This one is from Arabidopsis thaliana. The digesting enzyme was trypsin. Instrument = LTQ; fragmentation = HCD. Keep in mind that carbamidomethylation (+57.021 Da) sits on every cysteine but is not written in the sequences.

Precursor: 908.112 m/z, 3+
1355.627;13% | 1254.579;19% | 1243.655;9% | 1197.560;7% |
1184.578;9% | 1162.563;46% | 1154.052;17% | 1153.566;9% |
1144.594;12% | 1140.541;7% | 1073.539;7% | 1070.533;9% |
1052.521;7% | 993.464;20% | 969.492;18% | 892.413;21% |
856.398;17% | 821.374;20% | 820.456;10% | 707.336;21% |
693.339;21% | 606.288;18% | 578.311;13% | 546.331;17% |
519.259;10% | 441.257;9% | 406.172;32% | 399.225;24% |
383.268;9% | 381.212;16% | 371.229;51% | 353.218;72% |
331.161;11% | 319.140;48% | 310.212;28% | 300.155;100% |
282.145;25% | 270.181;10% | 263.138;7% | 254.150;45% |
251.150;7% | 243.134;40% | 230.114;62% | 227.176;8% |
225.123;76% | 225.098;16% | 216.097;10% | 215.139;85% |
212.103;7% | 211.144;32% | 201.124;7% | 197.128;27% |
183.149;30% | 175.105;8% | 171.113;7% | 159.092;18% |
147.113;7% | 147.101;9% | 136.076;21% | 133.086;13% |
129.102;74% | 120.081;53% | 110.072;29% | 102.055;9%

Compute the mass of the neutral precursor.
2721.314 Da; that is (m/z − 1.00728) times 3.

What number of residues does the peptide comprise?
It has 25 residues.

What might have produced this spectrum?
ELGVPIVMHDYLTGGFTANTSLSHY - confident, 99%

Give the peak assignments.
a1	102.06
immonium H	110.07
immonium F	120.08
immonium Y	136.08
int(LG)	171.11
int(PI-CO)	183.15
int(VP)	197.13
int(SL)	201.12
int(PI)	211.14
a2	215.14
int(NT)	216.10
int(SH)	225.10
b2-H2O	225.12
b2	243.13
int(GVP)	254.15
int(LGV)	270.18
b3-H2O	282.15
b3	300.16
int(VPI)	310.21
y2	319.14
a4	371.23
b4-H2O	381.21
b4	399.23
y3	406.17
y4	519.26
int(PIVMH)	578.31
y5	606.29
int(PIVMHD)	693.34
y6	707.34
y7	821.37
y8	892.41
y9	993.46
b10-H2O	1073.54
y10	1140.54
y21-H2O++	1153.57
y21-NH3++	1154.05
y21++	1162.56
y11	1197.56
y12	1254.58
y13	1355.63

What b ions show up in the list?
b2, b3 and b4.

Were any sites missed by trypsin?
None present.

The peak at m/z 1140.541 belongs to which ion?
Ion y10 is the peak at m/z 1140.541: the last 10 residues (FTANTSLSHY), charge 1+.